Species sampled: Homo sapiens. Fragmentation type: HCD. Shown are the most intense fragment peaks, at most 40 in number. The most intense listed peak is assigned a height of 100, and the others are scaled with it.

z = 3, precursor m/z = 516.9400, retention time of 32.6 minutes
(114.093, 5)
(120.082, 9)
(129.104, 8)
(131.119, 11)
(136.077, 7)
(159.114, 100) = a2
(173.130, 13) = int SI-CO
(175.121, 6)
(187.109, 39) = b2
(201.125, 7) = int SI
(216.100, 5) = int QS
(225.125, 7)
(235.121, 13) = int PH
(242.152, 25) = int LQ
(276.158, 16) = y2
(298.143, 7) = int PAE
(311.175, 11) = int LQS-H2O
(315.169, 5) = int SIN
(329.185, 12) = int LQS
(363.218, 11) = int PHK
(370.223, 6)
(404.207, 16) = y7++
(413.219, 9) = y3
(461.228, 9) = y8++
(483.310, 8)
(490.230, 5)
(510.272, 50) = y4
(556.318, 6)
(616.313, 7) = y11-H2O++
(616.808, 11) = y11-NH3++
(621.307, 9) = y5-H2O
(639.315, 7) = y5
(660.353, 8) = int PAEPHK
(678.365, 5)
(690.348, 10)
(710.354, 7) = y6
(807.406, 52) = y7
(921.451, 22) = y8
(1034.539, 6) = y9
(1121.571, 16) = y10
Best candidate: SVLQSINPAEPHKE, very high
Modifications: none; Theoretical neutral mass: 1547.7944 Da; Precursor mass error: +2.5 ppm; Bonds covered: 10 of 13; Protein: Semaphorin-7A (SEMA7A, O75326); Organism: Homo sapiens